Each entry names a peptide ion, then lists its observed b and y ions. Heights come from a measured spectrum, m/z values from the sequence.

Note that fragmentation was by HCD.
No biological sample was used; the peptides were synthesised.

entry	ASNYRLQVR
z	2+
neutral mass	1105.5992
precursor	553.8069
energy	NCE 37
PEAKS
159.076	240 "b2"
175.119	999 "y1"
273.119	120 "b3"
274.187	170 "y2"
336.219	40 "y5^2"
402.246	270 "y3"
417.751	120 "y6^2"
436.183	40 "b4"
466.751	60 "b8^2"
474.772	100 "y7^2"
515.330	669 "y4"
518.288	100 "y8^2"
592.284	170 "b5"
705.368	90 "b6"
833.426	340 "b7"
932.495	260 "b8"

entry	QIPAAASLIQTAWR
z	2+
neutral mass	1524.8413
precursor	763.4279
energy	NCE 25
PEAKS
175.119	20 "y1"
242.150	190 "b2"
361.198	30 "y2"
432.235	20 "y3"
481.277	20 "b5"
533.283	40 "y4"
552.314	20 "b6"
642.857	999 "y12^2"
661.342	70 "y5"
699.399	10 "y13^2"
752.430	30 "b8"
774.426	90 "y6"
887.510	50 "y7"
974.542	110 "y8"
1045.579	90 "y9"
1116.616	60 "y10"
1187.653	30 "y11"
1284.706	480 "y12"

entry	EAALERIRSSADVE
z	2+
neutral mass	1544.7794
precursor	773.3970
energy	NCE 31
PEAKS
148.060	20 "y1"
201.087	10 "b2"
247.129	20 "y2"
272.124	30 "b3"
470.272	30 "b8^2"
516.775	60 "y9^2"
557.304	20 "b10^2"
592.823	10 "b11^2"
650.336	999 "b12^2"
670.352	10 "b6"
673.357	20 "y12^2"
699.870	80 "b13^2"
708.876	230 "y13^2"
763.358	10 "y7"
876.442	20 "y8"

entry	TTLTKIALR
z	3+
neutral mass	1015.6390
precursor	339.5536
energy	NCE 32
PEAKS
175.119	290 "y1"
203.103	110 "b2"
288.203	150 "y2"
300.713	120 "y5^2"
316.187	20 "b3"
351.237	140 "y6^2"
359.240	739 "y3"
407.779	60 "y7^2"
458.303	40 "y8^2"
472.324	999 "y4"
600.419	490 "y5"
701.467	649 "y6"
814.551	20 "y7"

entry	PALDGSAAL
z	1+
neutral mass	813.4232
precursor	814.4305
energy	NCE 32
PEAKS
132.102	30 "y1"
169.097	999 "b2"
203.139	80 "y2"
282.181	480 "b3"
397.208	519 "b4"
454.230	170 "b5"
533.257	200 "y6"
541.262	170 "b6"
612.299	150 "b7"
646.341	220 "y7"
683.336	140 "b8"
717.378	40 "y8"